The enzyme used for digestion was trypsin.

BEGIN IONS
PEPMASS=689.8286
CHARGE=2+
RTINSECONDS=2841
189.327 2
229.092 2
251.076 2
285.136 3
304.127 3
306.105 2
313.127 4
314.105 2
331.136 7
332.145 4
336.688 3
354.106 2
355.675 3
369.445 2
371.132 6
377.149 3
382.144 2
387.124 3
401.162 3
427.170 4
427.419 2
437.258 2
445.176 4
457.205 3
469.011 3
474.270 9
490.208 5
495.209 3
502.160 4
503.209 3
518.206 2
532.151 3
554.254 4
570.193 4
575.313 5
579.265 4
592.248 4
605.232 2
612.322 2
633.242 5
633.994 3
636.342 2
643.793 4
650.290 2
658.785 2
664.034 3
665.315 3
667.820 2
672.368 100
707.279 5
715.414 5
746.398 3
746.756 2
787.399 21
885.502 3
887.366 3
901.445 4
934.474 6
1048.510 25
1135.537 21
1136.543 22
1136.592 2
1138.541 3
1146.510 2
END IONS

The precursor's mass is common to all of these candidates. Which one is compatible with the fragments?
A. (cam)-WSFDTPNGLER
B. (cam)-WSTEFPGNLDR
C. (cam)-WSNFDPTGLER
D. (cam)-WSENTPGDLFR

C
b and y ions matched to peaks: 5 for A, 3 for B, 12 for C and 3 for D.

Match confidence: 85%
What each peak is:
ion	m/z
b2-H2O	313.13
b2	331.14
y6 2+	336.69
b3-H2O	427.17
b3	445.18
y4	474.27
y5	575.31
b4	592.25
y6	672.37
b5	707.28
y7	787.40
b7-H2O	887.37
y8	934.47
y9	1048.51
y10	1135.54
y10 iso1	1136.54